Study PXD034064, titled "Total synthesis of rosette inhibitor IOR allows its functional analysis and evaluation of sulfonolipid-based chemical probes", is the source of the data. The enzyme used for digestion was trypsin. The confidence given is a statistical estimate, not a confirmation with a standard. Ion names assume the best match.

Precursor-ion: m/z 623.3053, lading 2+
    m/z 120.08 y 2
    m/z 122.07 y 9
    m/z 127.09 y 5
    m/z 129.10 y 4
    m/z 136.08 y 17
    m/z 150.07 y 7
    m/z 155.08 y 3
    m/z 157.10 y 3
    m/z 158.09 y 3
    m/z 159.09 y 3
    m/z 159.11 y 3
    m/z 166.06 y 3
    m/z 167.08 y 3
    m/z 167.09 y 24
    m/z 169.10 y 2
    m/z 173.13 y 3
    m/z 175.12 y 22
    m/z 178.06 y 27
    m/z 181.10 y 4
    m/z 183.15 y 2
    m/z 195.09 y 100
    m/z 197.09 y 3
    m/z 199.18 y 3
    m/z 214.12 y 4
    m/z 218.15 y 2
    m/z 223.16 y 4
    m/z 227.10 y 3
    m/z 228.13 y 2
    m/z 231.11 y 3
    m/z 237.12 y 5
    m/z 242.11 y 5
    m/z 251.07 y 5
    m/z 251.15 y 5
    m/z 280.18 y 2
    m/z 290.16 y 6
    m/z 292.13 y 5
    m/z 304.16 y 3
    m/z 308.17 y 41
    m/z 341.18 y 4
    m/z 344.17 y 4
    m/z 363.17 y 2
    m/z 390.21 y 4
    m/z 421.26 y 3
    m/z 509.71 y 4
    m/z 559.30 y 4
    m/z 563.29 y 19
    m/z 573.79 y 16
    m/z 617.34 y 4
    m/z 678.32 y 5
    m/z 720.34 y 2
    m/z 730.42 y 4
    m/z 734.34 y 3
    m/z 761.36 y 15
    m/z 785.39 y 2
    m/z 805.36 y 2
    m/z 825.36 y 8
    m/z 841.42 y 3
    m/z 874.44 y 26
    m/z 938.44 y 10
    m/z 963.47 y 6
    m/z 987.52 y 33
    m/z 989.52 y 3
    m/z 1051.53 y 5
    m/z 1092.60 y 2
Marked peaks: 175.12 = y1 +R | 563.29 = y4 +TTW | 678.32 = y5 +D | 825.36 = y6 +M[Oxidation] | 938.44 = y7 +L | 1051.53 = y8 +L | 195.09 = b2 +GH | 308.17 = b3 +L | 421.26 = b4 +L | 158.09 = y1-NH3 | 344.17 = y2-NH3 | 761.36 = y6-CH4SO | 874.44 = y7-CH4SO | 987.52 = y8-CH4SO | 290.16 = b3-H2O | 167.09 = a2 | 280.18 = a3 | 223.16 = internal-HL-CO | 251.15 = internal-HL | 159.09 = imm W
Likeliest peptide: GHLLM[Oxidation]DTTWR
Conf.: very high
Elemental formula: C54H84N16O16S; Calculated monoisotopic mass: 1244.5972 Da; Explained intensity: 62%; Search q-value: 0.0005; Protein: Pyruvate carboxylase (PTSG_12562, F2UEH3); Species: Salpingoeca rosetta; Measured neutral mass: 1244.596 Da; Order taken from the database: G1-H2, T7-W9